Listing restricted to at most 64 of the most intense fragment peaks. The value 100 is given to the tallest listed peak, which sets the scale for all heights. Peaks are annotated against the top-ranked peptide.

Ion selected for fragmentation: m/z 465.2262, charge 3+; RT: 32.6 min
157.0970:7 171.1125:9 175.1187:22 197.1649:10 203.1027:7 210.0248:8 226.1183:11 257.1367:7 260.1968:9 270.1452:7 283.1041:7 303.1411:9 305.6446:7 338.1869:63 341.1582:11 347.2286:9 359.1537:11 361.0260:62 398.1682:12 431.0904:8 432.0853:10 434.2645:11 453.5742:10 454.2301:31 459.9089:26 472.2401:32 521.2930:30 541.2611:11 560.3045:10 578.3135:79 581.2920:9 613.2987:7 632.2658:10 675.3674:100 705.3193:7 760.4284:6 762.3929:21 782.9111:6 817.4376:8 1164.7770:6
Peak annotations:
260.1968,y2 +IK
347.2286,y3 +S
434.2645,y4 +S
521.2930,y5 +S
578.3135,y6 +G
675.3674,y7 +P
338.1869,y7^2
762.3929,y8 +S
359.1537,b3 +N[+0.9840]DK
472.2401,b4 +L
632.2658,b5 +C[+57.0215]
560.3045,y6-H2O
454.2301,b4-H2O
Leading candidate: N[+0.9840]DKLC[+57.0215]SPGSSSIK
Match confidence: strong
Runners-up: none close
Mods: deamidation on N1 and carbamidomethylation on C5 | Molecular formula: C56H96N16O23S | Theoretical neutral mass: 1392.6555 Da | Protein: Complement C4 (LOC106573398, A0ABM3EVL7) | Protein positions: 857-869 | Taxon: Salmo salar | Measured neutral mass: 1392.657 Da | Stretches of unproven order: N1-K3, I12-K13

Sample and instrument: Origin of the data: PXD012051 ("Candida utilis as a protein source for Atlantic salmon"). organism=Salmo salar. Sample conditions: material: blood plasma. Proteolysis was carried out with trypsin. For these measurements the instrument was Q Exactive.